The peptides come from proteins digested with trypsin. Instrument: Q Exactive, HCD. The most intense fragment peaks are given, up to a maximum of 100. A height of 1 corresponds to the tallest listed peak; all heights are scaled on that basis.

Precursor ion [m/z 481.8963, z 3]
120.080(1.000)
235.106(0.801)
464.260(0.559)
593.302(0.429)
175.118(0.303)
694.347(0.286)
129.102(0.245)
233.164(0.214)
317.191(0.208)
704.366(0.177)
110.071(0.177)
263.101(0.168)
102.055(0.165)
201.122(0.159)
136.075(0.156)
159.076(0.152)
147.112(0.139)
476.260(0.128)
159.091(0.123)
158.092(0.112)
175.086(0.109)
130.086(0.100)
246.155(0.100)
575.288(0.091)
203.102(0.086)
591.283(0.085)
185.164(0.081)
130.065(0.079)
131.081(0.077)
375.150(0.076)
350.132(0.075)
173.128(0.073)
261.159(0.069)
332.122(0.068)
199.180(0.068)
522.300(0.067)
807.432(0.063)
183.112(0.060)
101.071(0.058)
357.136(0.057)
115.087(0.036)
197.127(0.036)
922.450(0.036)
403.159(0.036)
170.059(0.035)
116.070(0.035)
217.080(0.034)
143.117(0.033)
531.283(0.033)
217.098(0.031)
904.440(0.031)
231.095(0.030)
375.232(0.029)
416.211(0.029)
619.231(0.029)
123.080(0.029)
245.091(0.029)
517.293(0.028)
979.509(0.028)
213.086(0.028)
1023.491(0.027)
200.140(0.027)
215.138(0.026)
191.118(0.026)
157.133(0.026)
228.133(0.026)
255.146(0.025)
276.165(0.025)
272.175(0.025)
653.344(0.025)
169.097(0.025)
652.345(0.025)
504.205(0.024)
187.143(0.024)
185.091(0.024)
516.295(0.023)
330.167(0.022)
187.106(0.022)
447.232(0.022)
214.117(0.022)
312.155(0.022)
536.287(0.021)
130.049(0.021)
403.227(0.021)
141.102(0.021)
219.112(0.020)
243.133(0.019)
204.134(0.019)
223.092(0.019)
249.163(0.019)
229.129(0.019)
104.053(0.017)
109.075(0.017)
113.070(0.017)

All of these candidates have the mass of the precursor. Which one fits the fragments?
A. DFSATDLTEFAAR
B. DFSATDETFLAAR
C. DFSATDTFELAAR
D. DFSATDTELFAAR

The peptide is DFSATDLTEFAAR (A). Ion types: b and y; matched: 12 for A, 9 for B, 9 for C and 10 for D.

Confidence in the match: very high
Interpreted peaks:
120.080 → Imm-F
235.106 → a2
464.260 → y4
593.302 → y5
175.118 → y1
694.347 → y6
317.191 → y3
263.101 → b2
102.055 → Imm-E
159.076 → int SA
158.092 → y1-NH3
246.155 → y2
575.288 → y5-H2O
203.102 → int TE-CO
591.283 → y11++
131.081 → int SA-CO
375.150 → int SATD
350.132 → b3
332.122 → b3-H2O
807.432 → y7
197.127 → int LT-H2O
922.450 → y8
403.159 → b4-H2O
217.080 → int TD
904.440 → y8-H2O
231.095 → int TE
619.231 → b6-H2O
245.091 → b2-H2O
213.086 → int TE-H2O
1023.491 → y9
215.138 → int LT
191.118 → int FA-CO
504.205 → b5-H2O
187.143 → int LT-CO
330.167 → int TDL
447.232 → y4-NH3
312.155 → int TDL-H2O
219.112 → int FA
229.129 → y2-NH3